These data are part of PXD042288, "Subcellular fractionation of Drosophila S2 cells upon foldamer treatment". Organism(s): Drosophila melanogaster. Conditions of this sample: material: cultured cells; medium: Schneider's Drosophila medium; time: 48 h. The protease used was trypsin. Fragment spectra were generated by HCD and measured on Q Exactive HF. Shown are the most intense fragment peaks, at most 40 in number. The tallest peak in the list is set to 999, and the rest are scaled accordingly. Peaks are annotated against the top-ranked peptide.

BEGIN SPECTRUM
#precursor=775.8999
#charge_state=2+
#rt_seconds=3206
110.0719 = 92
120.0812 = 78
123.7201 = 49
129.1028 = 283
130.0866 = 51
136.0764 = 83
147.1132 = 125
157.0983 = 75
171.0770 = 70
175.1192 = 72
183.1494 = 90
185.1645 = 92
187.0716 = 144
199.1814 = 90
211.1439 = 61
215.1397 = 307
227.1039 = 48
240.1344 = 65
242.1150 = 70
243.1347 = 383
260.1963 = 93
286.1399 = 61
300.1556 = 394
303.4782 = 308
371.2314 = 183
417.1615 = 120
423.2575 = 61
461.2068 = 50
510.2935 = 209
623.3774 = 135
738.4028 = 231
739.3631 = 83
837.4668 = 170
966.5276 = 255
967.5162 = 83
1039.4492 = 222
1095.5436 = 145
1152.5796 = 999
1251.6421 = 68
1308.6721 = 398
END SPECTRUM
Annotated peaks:
* 147.1132 = y1
* 260.1963 = y2
* 423.2575 = y3
* 510.2935 = y4
* 623.3774 = y5
* 738.4028 = y6
* 837.4668 = y7
* 966.5276 = y8
* 1095.5436 = y9
* 1152.5796 = y10
* 1251.6421 = y11
* 1308.6721 = y12
* 243.1347 = b2
* 300.1556 = b3
* 129.1028 = y1-H2O
* 130.0866 = y1-NH3
* 215.1397 = a2
* 157.0983 = internal GV
* 187.0716 = internal EG
* 286.1399 = internal EGV
* 136.0764 = Y immonium
Candidate: LEGVGEEVDISYLK
Match probability: 99%
Chemical formula: C69H111N15O25
Theoretical neutral mass: 1549.7876 Da
Precursor error: -1.5 ppm
Intensity explained: 71%
Bonds covered: 12 of 13
Protein match: LD23875p (Dmel\CG10565, Q9VP77)
Position in protein: 52-65
Protein's organism: Drosophila melanogaster
Precursor neutral mass: 1549.785 Da